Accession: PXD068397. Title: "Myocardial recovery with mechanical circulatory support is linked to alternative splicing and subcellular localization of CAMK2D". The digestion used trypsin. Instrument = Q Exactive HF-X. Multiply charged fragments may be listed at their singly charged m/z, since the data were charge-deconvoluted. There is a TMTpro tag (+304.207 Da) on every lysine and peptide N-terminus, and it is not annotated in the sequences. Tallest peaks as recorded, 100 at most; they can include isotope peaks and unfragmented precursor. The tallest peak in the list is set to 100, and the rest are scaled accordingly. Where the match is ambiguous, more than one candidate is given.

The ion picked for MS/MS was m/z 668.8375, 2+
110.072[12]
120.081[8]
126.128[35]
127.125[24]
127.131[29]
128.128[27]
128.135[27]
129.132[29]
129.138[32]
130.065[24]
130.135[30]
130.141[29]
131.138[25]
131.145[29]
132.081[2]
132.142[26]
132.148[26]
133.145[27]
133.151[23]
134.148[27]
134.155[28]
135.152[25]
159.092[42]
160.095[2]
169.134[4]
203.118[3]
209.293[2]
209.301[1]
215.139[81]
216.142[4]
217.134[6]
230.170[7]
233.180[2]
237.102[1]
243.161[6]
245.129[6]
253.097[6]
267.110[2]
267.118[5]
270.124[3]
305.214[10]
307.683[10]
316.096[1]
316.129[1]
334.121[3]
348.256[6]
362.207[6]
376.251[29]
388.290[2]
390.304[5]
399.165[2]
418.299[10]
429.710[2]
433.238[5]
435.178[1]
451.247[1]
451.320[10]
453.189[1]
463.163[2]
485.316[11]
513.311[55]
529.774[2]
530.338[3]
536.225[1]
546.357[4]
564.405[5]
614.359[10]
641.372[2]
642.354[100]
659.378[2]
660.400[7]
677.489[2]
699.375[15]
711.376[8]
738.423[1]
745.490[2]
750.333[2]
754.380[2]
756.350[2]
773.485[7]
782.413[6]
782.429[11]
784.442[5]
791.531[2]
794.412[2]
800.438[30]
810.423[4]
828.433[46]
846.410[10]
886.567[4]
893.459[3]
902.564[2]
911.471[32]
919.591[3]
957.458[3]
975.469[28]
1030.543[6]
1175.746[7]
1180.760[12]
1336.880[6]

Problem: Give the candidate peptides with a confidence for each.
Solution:
1. AHEWM[Oxidation]FPV [98%]

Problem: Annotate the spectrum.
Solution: 110.072 [H immonium], 120.081 [F immonium], 126.128 [reporter ion], 127.125 [reporter ion], 127.131 [reporter ion], 128.128 [reporter ion], 128.135 [reporter ion], 129.132 [reporter ion], 129.138 [reporter ion], 130.135 [reporter ion], 130.141 [reporter ion], 131.138 [reporter ion], 131.145 [reporter ion], 132.142 [reporter ion], 132.148 [reporter ion], 133.145 [reporter ion], 133.151 [reporter ion], 134.148 [reporter ion], 134.155 [reporter ion], 135.152 [reporter ion], 159.092 [W immonium], 160.095 [W immonium M+1], 215.139 [y2], 216.142 [y2 M+1], 217.134 [int(FP-CO)], 245.129 [int(FP)], 267.110 [int(HE)], 305.214 [intact tag], 316.129 [int(EW)], 334.121 [int(WM[Oxidation])], 348.256 [a1], 362.207 [y3], 376.251 [b1], 435.178 [int(HEW-H2O)], 453.189 [int(HEW)], 463.163 [int(EWM[Oxidation])], 485.316 [a2], 513.311 [b2], 614.359 [a3], 642.354 [b3], 800.438 [a4], 810.423 [b4-H2O], 828.433 [b4], 911.471 [b5-CH4SO], 957.458 [b5-H2O], 975.469 [b5]

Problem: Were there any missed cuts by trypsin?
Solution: No.